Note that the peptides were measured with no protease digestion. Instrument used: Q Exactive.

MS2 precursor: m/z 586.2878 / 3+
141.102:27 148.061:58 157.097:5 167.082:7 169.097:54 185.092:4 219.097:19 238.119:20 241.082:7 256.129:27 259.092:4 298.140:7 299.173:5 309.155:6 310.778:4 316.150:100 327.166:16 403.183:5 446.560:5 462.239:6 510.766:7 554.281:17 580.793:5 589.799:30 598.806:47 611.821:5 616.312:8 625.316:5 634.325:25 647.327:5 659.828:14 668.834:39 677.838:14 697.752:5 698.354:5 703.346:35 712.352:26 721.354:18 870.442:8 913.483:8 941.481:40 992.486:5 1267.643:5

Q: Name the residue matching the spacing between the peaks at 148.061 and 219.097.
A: The gap amounts to 71.036; the matching residue is alanine (A) at residue mass 71.037.

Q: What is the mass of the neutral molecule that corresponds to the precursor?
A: It comes to 1755.842 Da, via (m/z − 1.00728) × 3.

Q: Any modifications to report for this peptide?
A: No reportable modification.

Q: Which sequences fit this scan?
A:
* EEGKQRAAAPSAASSPAE [0.99]

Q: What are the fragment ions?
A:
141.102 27 AP-CO internal
148.061 58 y1
157.097 5 PS-CO internal
167.082 7 PS-H2O internal
169.097 54 AP internal
185.092 4 PS internal
219.097 19 y2
238.119 20 APS-H2O internal
241.082 7 b2-H2O
256.129 27 APS internal
259.092 4 b2
298.140 7 y3-H2O
299.173 5 n/a
309.155 6 n/a
310.778 4 n/a
316.150 100 y3
327.166 16 AAPS internal
403.183 5 y4
446.560 5 n/a
462.239 6 b9-H2O(2+)
510.766 7 b10-H2O(2+)
554.281 17 b11-H2O(2+)
580.793 5 n/a
589.799 30 b12-H2O(2+)
598.806 47 b12(2+)
611.821 5 n/a
616.312 8 n/a
625.316 5 b13-H2O(2+)
634.325 25 b13(2+)
647.327 5 n/a
659.828 14 n/a
668.834 39 b14-H2O(2+)
677.838 14 b14(2+)
697.752 5 n/a
698.354 5 n/a
703.346 35 n/a
712.352 26 b15-H2O(2+)
721.354 18 b15(2+)
870.442 8 b8
913.483 8 a9
941.481 40 b9
992.486 5 n/a
1267.643 5 b13

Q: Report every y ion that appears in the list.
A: y1, y2, y3 and y4.

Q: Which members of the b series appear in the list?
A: b2, b8, b9, b12, b13, b14 and b15.

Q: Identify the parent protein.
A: Golgb1 protein (Golgb1, B2RWW2, Mus musculus), residues 2838 to 2855.